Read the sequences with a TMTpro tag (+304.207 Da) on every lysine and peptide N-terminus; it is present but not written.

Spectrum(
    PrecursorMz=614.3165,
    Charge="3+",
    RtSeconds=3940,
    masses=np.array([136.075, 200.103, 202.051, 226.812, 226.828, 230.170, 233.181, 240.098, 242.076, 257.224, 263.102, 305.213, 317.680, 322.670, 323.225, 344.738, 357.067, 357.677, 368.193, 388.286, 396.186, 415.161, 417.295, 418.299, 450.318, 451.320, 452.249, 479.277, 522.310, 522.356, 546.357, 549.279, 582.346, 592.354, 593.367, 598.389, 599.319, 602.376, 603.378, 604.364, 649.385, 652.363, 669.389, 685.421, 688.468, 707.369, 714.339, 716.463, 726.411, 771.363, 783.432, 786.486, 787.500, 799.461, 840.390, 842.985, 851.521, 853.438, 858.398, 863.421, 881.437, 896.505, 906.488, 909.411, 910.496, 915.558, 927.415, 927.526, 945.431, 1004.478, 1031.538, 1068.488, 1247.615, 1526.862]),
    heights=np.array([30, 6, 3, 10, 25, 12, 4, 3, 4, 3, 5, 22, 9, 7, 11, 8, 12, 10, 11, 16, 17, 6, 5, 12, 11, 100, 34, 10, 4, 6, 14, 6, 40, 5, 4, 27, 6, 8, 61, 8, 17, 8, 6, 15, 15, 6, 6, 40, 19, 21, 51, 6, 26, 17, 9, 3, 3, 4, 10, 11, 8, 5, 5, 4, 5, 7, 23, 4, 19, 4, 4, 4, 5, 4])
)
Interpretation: M[Oxidation]FDGSSIGGW[Dioxidation]K (0.90)
Mods: oxidation on M1 and dioxidation on W10
Matched intensity: 35%
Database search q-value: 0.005
Interpreted peaks: intact tag (305.213); y1 (451.320); b1 (452.249); b2 (599.319); y2-NH3 (652.363); y2 (669.389); b4-CH4SO (707.369); b3 (714.339); y3 (726.411); b4 (771.363); y4 (783.432); b5-H2O (840.390); b5 (858.398); b6-CH4SO (881.437); b6-H2O (927.415); b6 (945.431)

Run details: Proteins were cut into peptides with trypsin. Instrument | Orbitrap Fusion Lumos.